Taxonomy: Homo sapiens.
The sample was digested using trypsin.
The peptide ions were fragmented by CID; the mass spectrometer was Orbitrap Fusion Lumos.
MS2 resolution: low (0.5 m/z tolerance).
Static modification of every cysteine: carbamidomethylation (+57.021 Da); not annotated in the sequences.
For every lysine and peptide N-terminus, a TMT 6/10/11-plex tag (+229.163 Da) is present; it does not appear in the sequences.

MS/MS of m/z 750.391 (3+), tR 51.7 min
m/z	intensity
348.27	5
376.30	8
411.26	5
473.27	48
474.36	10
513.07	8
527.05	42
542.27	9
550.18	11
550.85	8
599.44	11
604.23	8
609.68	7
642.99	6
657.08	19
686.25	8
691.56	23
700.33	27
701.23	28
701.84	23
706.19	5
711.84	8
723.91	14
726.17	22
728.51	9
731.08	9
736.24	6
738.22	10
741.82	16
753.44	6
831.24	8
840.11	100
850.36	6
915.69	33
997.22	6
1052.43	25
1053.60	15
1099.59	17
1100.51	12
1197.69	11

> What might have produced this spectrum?
SESAPTLHPYSPLS(ph)PK
Estimated probability: 98%

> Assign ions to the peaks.
376.30 y1 | 473.27 y2 | 753.44 y4 | 850.36 y5 | 1197.69 y8 | 599.44 y8++ | 604.23 b4 | 701.23 b5 | 915.69 b7 | 1052.43 b8 | 527.05 b8++ | 657.08 b10++ | 700.33 b11++ | 542.27 y3-H3PO4 | 736.24 y4-NH3 | 1099.59 y8-H3PO4 | 550.18 y8-H3PO4++ | 726.17 y11-H3PO4++ | 691.56 b11-H2O++ | 840.11 b14-H3PO4++ | 474.36 y2 iso1 | 1053.60 b8 iso1

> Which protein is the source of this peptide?
RelA-associated inhibitor (PPP1R13L, Q8WUF5), residues 100 to 115.

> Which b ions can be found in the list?
b4, b5, b7, b8, b10 and b11.

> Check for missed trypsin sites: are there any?
None were missed.